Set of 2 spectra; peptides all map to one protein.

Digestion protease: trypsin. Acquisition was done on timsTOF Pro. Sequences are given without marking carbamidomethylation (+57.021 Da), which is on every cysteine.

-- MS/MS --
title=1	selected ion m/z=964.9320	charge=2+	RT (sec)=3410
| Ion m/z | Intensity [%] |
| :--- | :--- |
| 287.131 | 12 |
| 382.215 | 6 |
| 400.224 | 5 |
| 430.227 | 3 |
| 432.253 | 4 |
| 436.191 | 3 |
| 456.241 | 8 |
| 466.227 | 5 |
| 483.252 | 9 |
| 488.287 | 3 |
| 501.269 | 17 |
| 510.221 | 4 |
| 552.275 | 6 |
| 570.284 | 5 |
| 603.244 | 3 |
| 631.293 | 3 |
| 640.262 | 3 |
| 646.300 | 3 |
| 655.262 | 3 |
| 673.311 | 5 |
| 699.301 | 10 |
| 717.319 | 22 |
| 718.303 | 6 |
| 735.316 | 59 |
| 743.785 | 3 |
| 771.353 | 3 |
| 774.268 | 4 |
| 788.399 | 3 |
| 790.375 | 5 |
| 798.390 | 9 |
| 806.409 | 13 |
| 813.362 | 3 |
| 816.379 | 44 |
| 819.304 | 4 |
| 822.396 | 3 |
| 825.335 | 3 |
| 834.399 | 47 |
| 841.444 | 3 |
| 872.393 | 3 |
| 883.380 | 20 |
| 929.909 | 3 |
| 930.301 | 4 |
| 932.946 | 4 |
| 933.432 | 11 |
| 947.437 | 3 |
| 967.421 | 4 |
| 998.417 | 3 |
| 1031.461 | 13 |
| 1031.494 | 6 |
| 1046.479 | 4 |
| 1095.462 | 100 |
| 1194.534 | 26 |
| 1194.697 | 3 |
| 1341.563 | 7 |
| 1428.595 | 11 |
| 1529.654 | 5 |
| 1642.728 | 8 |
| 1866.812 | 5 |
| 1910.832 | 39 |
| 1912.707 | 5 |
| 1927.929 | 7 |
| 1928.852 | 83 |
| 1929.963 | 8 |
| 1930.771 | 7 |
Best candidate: ANTLTSM[+15.9949]VPDFPESM[+15.9949]EK
Match confidence: very high
Alternative assignments: -
Fragment assignments:
mz,ion
287.13,b3
430.23,int. NTLT
483.25,b5-H2O
501.27,b5
510.22,y4
570.28,b6-H2O
717.32,b7-H2O
718.30,b7-NH3
806.41,a8
813.36,y14-NH3^2+
816.38,b8-H2O
834.40,b8
872.39,y15^2+
883.38,y7
998.42,y8
1031.46,y9-CH4SO
1046.48,b10
1095.46,y9
1194.53,y10
1341.56,y11
1428.60,y12
1529.65,y13
1642.73,y14
1928.85,precursor

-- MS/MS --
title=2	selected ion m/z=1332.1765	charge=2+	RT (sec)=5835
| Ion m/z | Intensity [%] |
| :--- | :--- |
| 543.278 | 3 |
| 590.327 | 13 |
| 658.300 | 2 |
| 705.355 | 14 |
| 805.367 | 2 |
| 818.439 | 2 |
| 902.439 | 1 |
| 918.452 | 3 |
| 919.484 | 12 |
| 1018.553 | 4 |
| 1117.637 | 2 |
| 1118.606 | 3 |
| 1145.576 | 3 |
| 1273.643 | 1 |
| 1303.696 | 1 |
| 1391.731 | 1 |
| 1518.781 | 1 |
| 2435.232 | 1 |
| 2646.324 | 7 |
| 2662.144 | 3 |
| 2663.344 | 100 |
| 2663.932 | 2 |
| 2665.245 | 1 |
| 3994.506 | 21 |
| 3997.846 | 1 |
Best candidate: DLSNLDFLNLQSGEVVTLDPQAFK
Match confidence: very high
Alternative assignments: -
Fragment assignments:
mz,ion
543.28,b5
590.33,y5
658.30,b6
705.36,y6
805.37,b7
818.44,y7
918.45,b8
919.48,y8
1018.55,y9
1117.64,y10
1145.58,b10
1273.64,b11
1303.70,y12
1518.78,y14
2435.23,y22
2663.34,precursor

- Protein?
  Insulin like growth factor binding protein acid labile subunit (igfals, A0A8C9WZS8, Sander lucioperca).

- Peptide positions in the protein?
  DLSNLDFLNLQSGEVVTLDPQAFK (90-113), ANTLTSMVPDFPESMEK (486-502).

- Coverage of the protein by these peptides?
  The coverage comes to 41 of 577 residues, or 7%.